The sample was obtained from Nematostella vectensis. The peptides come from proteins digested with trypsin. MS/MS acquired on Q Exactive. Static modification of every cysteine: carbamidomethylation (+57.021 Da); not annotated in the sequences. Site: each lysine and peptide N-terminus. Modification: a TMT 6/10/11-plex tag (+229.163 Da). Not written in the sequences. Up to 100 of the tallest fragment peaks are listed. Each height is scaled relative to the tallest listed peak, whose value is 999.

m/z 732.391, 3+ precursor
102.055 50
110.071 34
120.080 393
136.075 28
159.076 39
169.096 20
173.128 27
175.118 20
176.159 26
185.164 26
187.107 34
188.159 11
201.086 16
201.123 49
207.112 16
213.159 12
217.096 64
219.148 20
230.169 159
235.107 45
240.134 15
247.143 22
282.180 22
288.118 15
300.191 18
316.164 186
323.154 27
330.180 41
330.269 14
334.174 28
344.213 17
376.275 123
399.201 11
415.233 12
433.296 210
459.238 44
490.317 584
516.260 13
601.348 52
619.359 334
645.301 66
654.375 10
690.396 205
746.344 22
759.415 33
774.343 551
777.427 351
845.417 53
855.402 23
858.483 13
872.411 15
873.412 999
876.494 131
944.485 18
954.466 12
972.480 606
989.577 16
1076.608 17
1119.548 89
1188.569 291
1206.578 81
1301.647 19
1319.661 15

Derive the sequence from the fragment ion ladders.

The precursor has m/z 732.391 and charge 3+, which gives a neutral mass of 2194.151 Da.

y series read C-terminus first; origin at water plus a proton (19.018):
y1 376.275: +357.257 = K(+229.16)
y2 433.296: +57.021 = G
y3 490.317: +57.021 = G
y4 619.359: +129.042 = E
y5 690.396: +71.037 = A
y6 777.427: +87.031 = S
y7 876.494: +99.067 = V
y8 989.577: +113.083 = L/I
y9 1076.608: +87.031 = S
Gap from the last y ion to MH+: 1118.55 = a stretch that the mass alone does not identify

b ions: N-terminus first, starting mass one proton (1.007):
b1 344.213: +343.206 = N with the terminal +229.16
b2 459.238: +115.025 = D
b3 516.260: +57.022 = G
b4 645.301: +129.041 = E
b5 774.343: +129.042 = E
b6 873.412: +99.069 = V
b7 972.480: +99.068 = V
b8 1119.548: +147.068 = F
b9 1206.578: +87.030 = S
b10 1319.661: +113.083 = L/I

Sequence matched: NDGEEVVFSLVSAEGGK (theoretical mass 2194.152 Da). The steps do not tell L from I, so the letters chosen there are not shown by the ladders.

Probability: 0.99
What each peak is: b6 at 873.412, b7 at 972.480, y3 at 490.317, b5 at 774.343, imm. F at 120.080, y6 at 777.427, y4 at 619.359, b9-H2O at 1188.569, y2 at 433.296, y5 at 690.396, internal VFS-H2O at 316.164, cleaved tag at 230.169, y7 at 876.494, y1 at 376.275, b8 at 1119.548, b9 at 1206.578, b4 at 645.301, internal FS-H2O at 217.096, a6 at 845.417, y4-H2O at 601.348, imm. E at 102.055, internal SL at 201.123, internal FS at 235.107, b2 at 459.238, internal SA at 159.076, internal VS at 187.107, y6-H2O at 759.415, internal VFS at 334.174, internal SL-CO at 173.128, internal LV-CO at 185.164, b6-H2O at 855.402, internal SLV-H2O at 282.180, a5 at 746.344, internal VF at 247.143, internal VS-H2O at 169.096, internal VF-CO at 219.148, b10-H2O at 1301.647, a7 at 944.485, internal SLV at 300.191, y9 at 1076.608, b1 at 344.213, internal AE at 201.086, y8 at 989.577, internal FS-CO at 207.112, internal SAE at 288.118, b10 at 1319.661, b3 at 516.260, y7-H2O at 858.483, internal LV at 213.159, b7-H2O at 954.466